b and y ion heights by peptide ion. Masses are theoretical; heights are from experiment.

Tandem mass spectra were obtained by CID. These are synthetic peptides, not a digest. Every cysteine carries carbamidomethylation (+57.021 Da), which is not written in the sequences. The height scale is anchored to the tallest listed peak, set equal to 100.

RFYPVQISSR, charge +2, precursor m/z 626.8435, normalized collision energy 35
1) 1096.58 <100> = y9+
2) 786.45 <89> = y7+
3) 949.51 <70> = y8+
4) 791.42 <64> = b6+
5) 904.50 <47> = b7+
6) 467.24 <39> = b3+
7) 663.36 <36> = b5+
8) 1078.57 <31> = b9+
9) 991.54 <24> = b8+
10) 332.18 <19> = b5++
11) 590.33 <13> = y5+
12) 462.27 <9> = y4+
13) 349.18 <7> = y3+
14) 475.26 <7> = y8++
15) 304.18 <7> = b2+
16) 689.39 <6> = y6+
17) 262.15 <6> = y2+
18) 393.73 <5> = y7++
19) 396.21 <5> = b6++
20) 496.27 <4> = b8++
21) 564.29 <3> = b4+
22) 452.76 <2> = b7++
23) 539.79 <1> = b9++
24) 345.20 <1> = y6++
25) 175.12 <1> = y1+
26) 548.79 <1> = y9++

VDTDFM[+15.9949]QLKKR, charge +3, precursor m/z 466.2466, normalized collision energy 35
1) 591.82 <100> = y9++
2) 649.33 <43> = y10++
3) 483.78 <16> = y7++
4) 215.10 <13> = b2+
5) 541.29 <12> = y8++
6) 431.18 <3> = b4+
7) 431.31 <3> = y3+
8) 410.25 <2> = y6++
9) 316.15 <2> = b3+
10) 216.16 <1> = y3++
11) 175.12 <1> = y1+
12) 303.21 <1> = y2+
13) 336.73 <1> = y5++
14) 578.25 <1> = b5+
15) 672.45 <1> = y5+
16) 272.70 <1> = y4++
17) 611.81 <1> = b10++
18) 544.39 <1> = y4+
19) 725.28 <1> = b6+
20) 966.42 <1> = b8+
21) 966.56 <1> = y7+
22) 853.34 <1> = b7+
23) 547.76 <1> = b9++
24) 1081.58 <1> = y8+
25) 1094.52 <1> = b9+
26) 819.49 <1> = y6+

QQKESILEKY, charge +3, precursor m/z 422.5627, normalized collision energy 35
1) 569.31 <100> = y9++
2) 552.30 <82> = y4+
3) 276.66 <31> = y4++
4) 182.08 <26> = y1+
5) 542.80 <24> = b9++
6) 439.22 <23> = y3+
7) 414.23 <16> = b7++
8) 357.69 <10> = b6++
9) 333.20 <8> = y5++
10) 505.28 <6> = y8++
11) 478.76 <6> = b8++
12) 310.18 <6> = y2+
13) 441.23 <4> = y7++
14) 601.29 <3> = b5+
15) 714.38 <3> = b6+
16) 665.39 <2> = y5+
17) 257.12 <2> = b2+
18) 376.71 <2> = y6++
19) 514.26 <2> = b4+
20) 752.42 <1> = y6+
21) 301.15 <1> = b5++
22) 220.11 <1> = y3++
23) 956.50 <1> = b8+
24) 881.46 <1> = y7+
25) 385.22 <1> = b3+
26) 193.11 <1> = b3++
27) 827.46 <1> = b7+

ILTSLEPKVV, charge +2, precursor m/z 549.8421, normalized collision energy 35
1) 872.51 <100> = y8+
2) 491.30 <84> = b9++
3) 442.30 <60> = y4+
4) 528.34 <38> = b5+
5) 981.60 <36> = b9+
6) 571.34 <32> = y5+
7) 771.46 <29> = y7+
8) 657.38 <29> = b6+
9) 436.76 <26> = y8++
10) 684.43 <24> = y6+
11) 227.18 <24> = b2+
12) 882.53 <23> = b8+
13) 328.22 <11> = b3+
14) 415.26 <11> = b4+
15) 493.30 <8> = y9++
16) 217.15 <6> = y2+
17) 985.59 <5> = y9+
18) 441.77 <5> = b8++
19) 345.25 <4> = y3+
20) 754.43 <3> = b7+
21) 286.18 <2> = y5++
22) 386.23 <1> = y7++

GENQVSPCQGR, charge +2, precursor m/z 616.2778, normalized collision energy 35
1) 704.31 <100> = y6+
2) 528.24 <35> = b5+
3) 803.38 <21> = y7+
4) 523.25 <13> = y9++
5) 429.17 <7> = b4+
6) 232.14 <3> = y2+
7) 360.20 <3> = y3+
8) 1000.42 <3> = b9+
9) 931.44 <3> = y8+
10) 520.23 <2> = y4+
11) 301.11 <2> = b3+
12) 872.36 <1> = b8+
13) 1057.44 <1> = b10+
14) 466.22 <1> = y8++
15) 187.07 <1> = b2+
16) 712.33 <1> = b7+
17) 1045.48 <1> = y9+
18) 309.14 <1> = y5++
19) 175.12 <1> = y1+
20) 352.66 <1> = y6++
21) 402.20 <1> = y7++
22) 617.28 <1> = y5+

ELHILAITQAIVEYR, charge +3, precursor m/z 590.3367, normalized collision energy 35
1) 566.29 <100> = y4+
2) 545.82 <80> = b10++
3) 679.38 <66> = y5+
4) 651.89 <42> = b12++
5) 467.22 <40> = y3+
6) 602.36 <36> = b11++
7) 750.41 <33> = y6+
8) 510.30 <26> = b9++
9) 716.41 <23> = b13++
10) 790.48 <21> = b7+
11) 338.18 <20> = y2+
12) 1090.63 <16> = b10+
13) 490.26 <14> = y8++
14) 446.27 <9> = b8++
15) 797.95 <9> = b14++
16) 878.47 <8> = y7+
17) 439.74 <7> = y7++
18) 891.53 <6> = b8+
19) 340.19 <6> = y5++
20) 677.40 <6> = b6+
21) 375.71 <4> = y6++
22) 339.20 <3> = b6++
23) 1019.59 <3> = b9+
24) 395.74 <3> = b7++
25) 493.28 <2> = b4+
26) 763.94 <2> = y13++
27) 979.52 <2> = y8+
28) 606.36 <2> = b5+
29) 283.65 <1> = y4++
30) 175.12 <1> = y1+
31) 1092.60 <1> = y9+
32) 380.19 <1> = b3+
33) 1203.71 <1> = b11+
34) 695.41 <1> = y12++
35) 243.13 <1> = b2+
36) 247.14 <1> = b4++
37) 234.12 <1> = y3++
38) 1431.82 <1> = b13+

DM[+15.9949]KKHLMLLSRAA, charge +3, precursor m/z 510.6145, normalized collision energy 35
1) 630.39 <100> = y6+
2) 517.31 <62> = y5+
3) 450.73 <53> = b7++
4) 761.43 <50> = y7+
5) 404.23 <47> = y4+
6) 634.39 <35> = y11++
7) 563.81 <33> = b9++
8) 685.38 <28> = b11++
9) 385.20 <28> = b6++
10) 570.34 <17> = y10++
11) 437.76 <9> = y8++
12) 874.52 <8> = y8+
13) 769.40 <8> = b6+
14) 656.32 <7> = b5+
15) 720.89 <6> = b12++
16) 519.26 <6> = b4+
17) 263.07 <6> = b2+
18) 328.66 <6> = b5++
19) 607.33 <5> = b10++
20) 317.19 <5> = y3+
21) 381.22 <5> = y7++
22) 315.70 <4> = y6++
23) 161.09 <3> = y2+
24) 391.16 <3> = b3+
25) 259.16 <2> = y5++
26) 900.44 <2> = b7+
27) 260.13 <1> = b4++
28) 1011.58 <1> = y9+
29) 202.62 <1> = y4++
30) 159.10 <1> = y3++
31) 1013.53 <1> = b8+
32) 196.09 <1> = b3++
33) 507.27 <1> = b8++
34) 1139.67 <1> = y10+
35) 1267.77 <1> = y11+

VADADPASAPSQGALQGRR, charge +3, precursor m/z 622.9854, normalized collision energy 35
1) 698.38 <100> = y14++
2) 848.92 <99> = y17++
3) 755.89 <46> = y15++
4) 472.20 <31> = b5+
5) 791.41 <20> = y16++
6) 884.44 <14> = y18++
7) 614.33 <11> = y12++
8) 535.30 <7> = y10++
9) 286.14 <7> = b3+
10) 885.50 <6> = y8+
11) 649.85 <6> = y13++
12) 357.18 <5> = b4+
13) 570.82 <4> = y11++
14) 569.26 <3> = b6+
15) 727.33 <2> = b8+
16) 486.77 <2> = y9++
17) 640.29 <2> = b7+
18) 700.42 <1> = y6+
19) 798.36 <1> = b9+
20) 516.30 <1> = y4+
21) 895.42 <1> = b10+
22) 443.25 <1> = y8++
23) 331.22 <1> = y2+
24) 379.23 <1> = y7++
25) 315.20 <1> = y5++
26) 982.45 <1> = b11+
27) 972.53 <1> = y9+
28) 388.24 <1> = y3+
29) 629.38 <1> = y5+
30) 175.12 <1> = y1+
31) 1536.73 <1> = b17+
32) 1069.59 <1> = y10+
33) 1238.56 <1> = b14+
34) 1110.51 <1> = b12+

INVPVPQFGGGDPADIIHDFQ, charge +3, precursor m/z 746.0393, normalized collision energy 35
1) 857.40 <100> = y16++
2) 523.32 <24> = b5+
3) 955.46 <23> = y18++
4) 528.26 <12> = y9++
5) 671.31 <11> = y13++
6) 659.31 <9> = y5+
7) 1055.52 <7> = y9+
8) 895.50 <5> = b8+
9) 914.47 <5> = b18++
10) 1181.59 <4> = b12+
11) 327.20 <4> = b3+
12) 546.23 <3> = y4+
13) 887.43 <2> = y7+
14) 772.40 <2> = y6+
15) 424.26 <2> = b4+
16) 971.99 <2> = b19++
17) 642.80 <2> = y12++
18) 228.13 <1> = b2+
19) 808.87 <1> = y15++
20) 1004.99 <1> = y19++
21) 614.29 <1> = y11++
22) 952.53 <1> = b9+
23) 906.93 <1> = y17++
24) 958.46 <1> = y8+
25) 1066.57 <1> = b11+
26) 1009.55 <1> = b10+
27) 294.14 <1> = y2+
28) 1170.54 <1> = y10+
29) 585.77 <1> = y10++
30) 620.38 <1> = b6+
31) 1227.56 <1> = y11+
32) 409.17 <1> = y3+
33) 1062.01 <1> = y20++
34) 1284.59 <1> = y12+
35) 1341.61 <1> = y13+
36) 386.70 <1> = y6++
37) 1464.71 <1> = b15+
38) 748.44 <1> = b7+
39) 444.22 <1> = y7++
40) 1349.68 <1> = b14+
41) 1278.65 <1> = b13+
42) 330.16 <1> = y5++
43) 1488.68 <1> = y14+
44) 1616.73 <1> = y15+
45) 1690.88 <1> = b17+
46) 1577.80 <1> = b16+

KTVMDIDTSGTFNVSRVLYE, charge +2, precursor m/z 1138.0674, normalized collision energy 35
1) 1064.54 <100> = b19++
2) 1472.74 <69> = y13+
3) 983.01 <59> = b18++
4) 803.40 <43> = b7+
5) 1700.85 <41> = y15+
6) 1587.76 <39> = y14+
7) 991.48 <37> = b9+
8) 1284.66 <32> = y11+
9) 766.41 <29> = y6+
10) 1371.69 <28> = y12+
11) 575.28 <25> = b11++
12) 575.29 <25> = b5+
13) 973.96 <24> = y17++
14) 926.47 <24> = b17++
15) 979.52 <22> = y8+
16) 688.37 <15> = b6+
17) 904.44 <13> = b8+
18) 876.93 <13> = b16++
19) 1227.64 <13> = y10+
20) 1946.92 <12> = y17+
21) 1815.88 <11> = y16+
22) 865.48 <11> = y7+
23) 1126.59 <10> = y9+
24) 1509.73 <10> = b14+
25) 1296.61 <9> = b12+
26) 679.38 <8> = y5+
27) 908.44 <6> = y16++
28) 794.39 <5> = y14++
29) 1410.66 <5> = b13+
30) 1023.50 <5> = y18++
31) 460.26 <5> = b4+
32) 1048.50 <4> = b10+
33) 1752.86 <3> = b16+
34) 850.93 <3> = y15++
35) 424.21 <3> = y3+
36) 523.28 <3> = y4+
37) 686.35 <2> = y12++
38) 1596.76 <2> = b15+
39) 755.37 <2> = b14++
40) 1965.01 <1> = b18+
41) 736.87 <1> = y13++
42) 614.32 <1> = y10++
43) 329.22 <1> = b3+
44) 1149.55 <1> = b11+
45) 1851.93 <1> = b17+